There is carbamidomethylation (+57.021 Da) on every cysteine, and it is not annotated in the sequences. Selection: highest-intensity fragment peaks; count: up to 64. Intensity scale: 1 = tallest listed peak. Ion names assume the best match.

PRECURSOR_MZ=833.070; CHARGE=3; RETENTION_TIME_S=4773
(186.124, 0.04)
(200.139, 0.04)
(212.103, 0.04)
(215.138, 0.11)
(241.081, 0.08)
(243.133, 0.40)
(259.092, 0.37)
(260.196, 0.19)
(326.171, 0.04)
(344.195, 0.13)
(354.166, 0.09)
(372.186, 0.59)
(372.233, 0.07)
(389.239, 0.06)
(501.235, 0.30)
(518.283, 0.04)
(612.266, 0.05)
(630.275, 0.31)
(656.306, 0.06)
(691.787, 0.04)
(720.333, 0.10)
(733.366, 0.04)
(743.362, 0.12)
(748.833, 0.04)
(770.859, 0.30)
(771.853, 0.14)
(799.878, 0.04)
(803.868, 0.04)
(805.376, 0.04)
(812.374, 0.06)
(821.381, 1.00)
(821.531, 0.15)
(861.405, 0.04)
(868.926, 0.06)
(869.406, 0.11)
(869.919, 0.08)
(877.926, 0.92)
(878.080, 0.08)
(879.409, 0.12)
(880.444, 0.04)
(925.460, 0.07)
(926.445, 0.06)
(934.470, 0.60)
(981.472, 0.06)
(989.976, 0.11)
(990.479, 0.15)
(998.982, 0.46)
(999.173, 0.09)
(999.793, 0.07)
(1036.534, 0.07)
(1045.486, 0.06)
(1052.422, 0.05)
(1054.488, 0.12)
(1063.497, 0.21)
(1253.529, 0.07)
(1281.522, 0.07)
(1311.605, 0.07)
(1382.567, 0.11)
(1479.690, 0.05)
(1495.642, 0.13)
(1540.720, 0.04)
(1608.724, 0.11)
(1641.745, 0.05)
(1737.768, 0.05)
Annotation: 260.20 y2, 389.24 y3, 518.28 y4, 733.37 y6, 880.44 y7, 1036.53 y8, 1311.61 y10, 656.31 y10++, 720.33 y11++, 1540.72 y12, 770.86 y12++, 1641.75 y13, 821.38 y13++, 877.93 y14++, 934.47 y15++, 998.98 y16++, 1063.50 y17++, 372.19 b3, 501.24 b4, 630.28 b5, 743.36 b6, 926.45 b15++, 990.48 b16++, 812.37 y13-H2O++, 868.93 y14-H2O++, 869.41 y14-NH3++, 925.46 y15-H2O++, 989.98 y16-H2O++, 1054.49 y17-H2O++, 612.27 b5-H2O, 981.47 b16-H2O++, 344.20 a3, 215.14 int. LT, 241.08 int. EE-H2O, 243.13 int. LE, 259.09 int. EE
What it could be:
- (-17.03)-QFLEELLTTQCDRFSQEEIK - 99%
Chemical formula: C109H169N27O38S
Cleavages seen: 15 of 19
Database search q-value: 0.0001
Precursor neutral mass: 2496.188 Da

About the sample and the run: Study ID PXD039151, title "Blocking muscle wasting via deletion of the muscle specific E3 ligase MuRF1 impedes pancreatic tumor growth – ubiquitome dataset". Derived from Mus musculus. Conditions of this sample: material: tibialis anterior muscle (pooled); extract: diGly (K-ε-GG) ubiquitin remnant peptide enrichment. Enzymatic digestion was performed using trypsin. Fragmentation: HCD; instrument: Orbitrap Fusion Lumos.